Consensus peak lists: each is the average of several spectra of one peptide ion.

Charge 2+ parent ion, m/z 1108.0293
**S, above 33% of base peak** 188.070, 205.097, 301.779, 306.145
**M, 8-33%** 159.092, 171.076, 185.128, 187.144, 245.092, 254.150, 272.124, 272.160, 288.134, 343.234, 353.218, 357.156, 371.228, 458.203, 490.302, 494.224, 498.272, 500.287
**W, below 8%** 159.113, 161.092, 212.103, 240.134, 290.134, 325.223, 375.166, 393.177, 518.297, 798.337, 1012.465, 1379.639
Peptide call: LASVFSSTGTGGGQEQTITSTW [0.90]
Formula: C95H147N25O36 | Calculated monoisotopic mass: 2214.0441 Da | Intensity explained: 65% | Backbone bonds with an ion: 9 of 21 | Protein match: NAD(P)H dehydrogenase (quinone) (wrbA, P0A8G6) | Protein positions: 107-128
Labelled peaks:
y1 +W 205.097
y2 +T 306.145
y3 +S 393.177
y4 +T 494.224
b2 +LA 185.128
b3 +S 272.160
b4 +V 371.228
b5 +F 518.297
b15 1379.639
y2-H2O 288.134
y3-H2O 375.166
b3-H2O 254.150
b4-H2O 353.218
b5-H2O 500.287
a4 343.234
a5 490.302
internal TST-H2O 272.124
internal TST 290.134
imm W 159.092

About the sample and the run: Organism(s): Escherichia coli. Fragmentation type: HCD.